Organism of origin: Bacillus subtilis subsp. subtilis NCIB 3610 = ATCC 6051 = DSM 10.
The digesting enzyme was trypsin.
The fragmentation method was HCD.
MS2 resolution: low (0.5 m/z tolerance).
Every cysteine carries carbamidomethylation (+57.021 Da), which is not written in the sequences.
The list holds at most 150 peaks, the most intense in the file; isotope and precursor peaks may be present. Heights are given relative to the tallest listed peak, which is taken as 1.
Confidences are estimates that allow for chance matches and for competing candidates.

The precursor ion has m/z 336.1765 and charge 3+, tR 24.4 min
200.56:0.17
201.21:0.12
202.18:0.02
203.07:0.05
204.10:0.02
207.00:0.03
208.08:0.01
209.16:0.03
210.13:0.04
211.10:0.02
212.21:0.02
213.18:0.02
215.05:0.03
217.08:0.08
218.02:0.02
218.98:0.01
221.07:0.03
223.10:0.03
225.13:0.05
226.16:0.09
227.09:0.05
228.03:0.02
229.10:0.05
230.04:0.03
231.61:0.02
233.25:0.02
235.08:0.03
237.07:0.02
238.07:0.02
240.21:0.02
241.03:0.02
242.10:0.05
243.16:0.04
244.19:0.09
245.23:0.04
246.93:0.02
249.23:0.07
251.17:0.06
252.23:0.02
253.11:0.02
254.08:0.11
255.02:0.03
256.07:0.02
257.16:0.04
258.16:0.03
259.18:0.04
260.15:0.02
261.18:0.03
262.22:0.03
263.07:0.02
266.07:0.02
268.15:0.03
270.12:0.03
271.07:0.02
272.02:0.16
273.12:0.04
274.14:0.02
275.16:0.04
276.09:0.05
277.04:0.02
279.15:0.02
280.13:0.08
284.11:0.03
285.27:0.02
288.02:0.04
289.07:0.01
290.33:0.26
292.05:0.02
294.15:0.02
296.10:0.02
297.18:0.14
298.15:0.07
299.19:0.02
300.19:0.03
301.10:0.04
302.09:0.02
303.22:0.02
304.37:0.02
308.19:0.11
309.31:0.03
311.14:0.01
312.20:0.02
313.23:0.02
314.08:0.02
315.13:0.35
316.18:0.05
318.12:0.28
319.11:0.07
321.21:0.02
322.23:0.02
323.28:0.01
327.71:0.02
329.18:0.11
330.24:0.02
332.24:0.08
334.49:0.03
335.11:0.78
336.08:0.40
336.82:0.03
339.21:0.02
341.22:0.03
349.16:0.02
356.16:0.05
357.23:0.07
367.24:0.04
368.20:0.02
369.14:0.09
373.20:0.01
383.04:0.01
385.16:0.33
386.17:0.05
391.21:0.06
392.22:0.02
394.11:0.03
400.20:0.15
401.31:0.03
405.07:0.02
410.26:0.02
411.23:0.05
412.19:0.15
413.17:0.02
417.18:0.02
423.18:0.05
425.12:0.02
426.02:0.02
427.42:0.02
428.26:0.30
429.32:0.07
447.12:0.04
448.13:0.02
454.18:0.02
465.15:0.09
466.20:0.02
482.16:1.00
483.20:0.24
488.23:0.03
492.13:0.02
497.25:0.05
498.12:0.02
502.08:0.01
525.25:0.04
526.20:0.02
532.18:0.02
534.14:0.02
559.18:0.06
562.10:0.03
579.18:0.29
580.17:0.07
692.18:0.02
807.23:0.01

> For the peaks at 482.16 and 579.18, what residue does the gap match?
gap=97.02; residue=proline (P); residue mass=97.05

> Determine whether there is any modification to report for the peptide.
No, none.

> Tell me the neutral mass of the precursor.
Neutral mass: 1005.508 Da; formula: (m/z − 1.00728) × 3.

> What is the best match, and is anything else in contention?
AKDIPFCR (probable)

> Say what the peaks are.
482.16 y3; 579.18 y4; 290.33 y4²⁺; 315.13 b3; 428.26 b4; 525.25 b5; 318.12 y2-NH3; 465.15 y3-NH3; 297.18 b3-H2O; 254.08 b5-H2O²⁺; 429.32 b4 isotope; 466.20 y3-NH3 isotope; 483.20 y3 isotope; 580.17 y4 isotope

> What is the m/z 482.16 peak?
For m/z 482.16, the assignment is y3: the last 3 residues (FCR), charge 1+.

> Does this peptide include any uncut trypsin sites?
Yes; the enzyme missed 1, after K2.